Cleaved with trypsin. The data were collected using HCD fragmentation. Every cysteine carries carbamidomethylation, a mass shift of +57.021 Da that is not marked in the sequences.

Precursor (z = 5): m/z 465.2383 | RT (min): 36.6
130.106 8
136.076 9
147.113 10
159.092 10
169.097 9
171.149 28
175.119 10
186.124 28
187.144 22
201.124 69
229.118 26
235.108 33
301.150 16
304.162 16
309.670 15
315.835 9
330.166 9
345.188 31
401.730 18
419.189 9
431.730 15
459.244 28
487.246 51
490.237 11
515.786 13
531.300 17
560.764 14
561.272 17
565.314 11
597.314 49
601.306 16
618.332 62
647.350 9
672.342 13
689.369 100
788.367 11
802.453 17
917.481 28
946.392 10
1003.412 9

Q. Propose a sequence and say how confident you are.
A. {"GKDFSGRPQM(ox)ATLDIASNNRK": "99%"}

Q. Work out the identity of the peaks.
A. 147.113 -> y1, 169.097 -> b2-17, 186.124 -> b2, 201.124 -> int LD-28, 229.118 -> int LD, 235.108 -> int FS, 301.150 -> b3, 309.670 -> y5^2+, 330.166 -> int TLD, 345.188 -> y6^2+, 401.730 -> y7^2+, 459.244 -> y8^2+, 487.246 -> b9^2+, 515.786 -> y9^2+, 531.300 -> y4, 560.764 -> b10^2+, 601.306 -> y5-17, 618.332 -> y5, 672.342 -> y6-17, 689.369 -> y6, 802.453 -> y7, 917.481 -> y8

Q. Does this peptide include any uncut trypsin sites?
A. n = 2; after K2 and R20.

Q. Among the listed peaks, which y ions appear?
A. y1, y4, y5, y6, y7, y8 and y9.